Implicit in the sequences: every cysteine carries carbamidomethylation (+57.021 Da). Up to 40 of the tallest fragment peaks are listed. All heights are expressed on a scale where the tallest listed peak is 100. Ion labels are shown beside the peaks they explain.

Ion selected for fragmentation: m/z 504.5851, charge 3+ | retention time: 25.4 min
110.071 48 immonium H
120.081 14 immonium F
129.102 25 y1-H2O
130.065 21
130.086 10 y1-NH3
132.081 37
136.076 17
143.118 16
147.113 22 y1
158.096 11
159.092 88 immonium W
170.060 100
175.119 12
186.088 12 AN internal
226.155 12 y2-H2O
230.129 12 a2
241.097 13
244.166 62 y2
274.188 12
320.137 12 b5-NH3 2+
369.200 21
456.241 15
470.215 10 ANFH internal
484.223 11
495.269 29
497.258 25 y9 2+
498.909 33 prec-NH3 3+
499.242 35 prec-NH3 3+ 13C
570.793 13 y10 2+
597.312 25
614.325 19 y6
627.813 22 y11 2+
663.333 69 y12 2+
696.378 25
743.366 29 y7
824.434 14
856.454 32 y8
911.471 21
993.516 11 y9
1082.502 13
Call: WANFHLENAGQPK (secure)
Modifications: none
Molecular formula: C69H98N20O19
Theoretical neutral mass: 1510.7317 Da
Precursor mass error: +1.2 ppm
Explained intensity: 60%
Cleavages seen: 9 of 12
Precursor neutral mass: 1510.733 Da

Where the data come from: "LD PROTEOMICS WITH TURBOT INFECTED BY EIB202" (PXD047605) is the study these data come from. Organism of origin: Scophthalmus maximus. Experimental condition: material: liver lipid droplets; time: 48 hours post-injection; treatment: PBS injection (control). The peptides come from proteins digested with trypsin. Measured on Q Exactive HF (HCD).